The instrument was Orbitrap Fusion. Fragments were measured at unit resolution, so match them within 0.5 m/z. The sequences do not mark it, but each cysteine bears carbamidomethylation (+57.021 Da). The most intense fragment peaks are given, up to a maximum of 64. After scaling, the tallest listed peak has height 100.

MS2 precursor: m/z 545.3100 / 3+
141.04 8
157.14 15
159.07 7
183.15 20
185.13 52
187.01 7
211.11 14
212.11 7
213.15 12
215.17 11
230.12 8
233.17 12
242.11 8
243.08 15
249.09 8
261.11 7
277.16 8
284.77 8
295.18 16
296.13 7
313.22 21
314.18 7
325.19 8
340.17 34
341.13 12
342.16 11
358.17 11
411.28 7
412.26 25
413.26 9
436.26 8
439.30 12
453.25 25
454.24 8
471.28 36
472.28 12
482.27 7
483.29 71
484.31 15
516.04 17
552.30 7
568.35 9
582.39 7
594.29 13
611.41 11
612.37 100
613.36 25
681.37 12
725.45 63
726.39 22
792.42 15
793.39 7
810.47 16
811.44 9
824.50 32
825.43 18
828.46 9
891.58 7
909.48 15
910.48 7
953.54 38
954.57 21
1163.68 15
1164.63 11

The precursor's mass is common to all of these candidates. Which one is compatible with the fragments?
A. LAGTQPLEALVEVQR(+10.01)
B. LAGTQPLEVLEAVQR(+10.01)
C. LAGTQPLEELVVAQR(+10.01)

B, i.e. LAGTQPLEVLEAVQR(+10.01). Matching b and y ions: 14 for A, 17 for B and 15 for C.

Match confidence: 99%
Fragment annotation: 157.14 [a2+ or y2++], 185.13 [y1+ or b2+], 242.11 [b3+], 284.77 [b6++], 295.18 [y2-H2O+], 313.22 [y2+], 325.19 [b4-H2O+], 412.26 [y3+], 413.26 [y3+ isotope], 453.25 [b5-H2O+], 471.28 [b5+], 472.28 [b5+ isotope], 483.29 [y4+], 484.31 [y4+ isotope], 568.35 [b6+], 582.39 [y10++], 594.29 [y5-H2O+], 612.37 [y5+], 613.36 [y5+ isotope], 681.37 [b7+], 792.42 [b8-H2O+], 810.47 [b8+], 811.44 [b8+ isotope], 824.50 [y7+], 825.43 [y7+ isotope], 891.58 [b9-H2O+], 909.48 [b9+], 910.48 [b9+ isotope], 953.54 [y8+], 954.57 [y8+ isotope], 1163.68 [y10+], 1164.63 [y10+ isotope]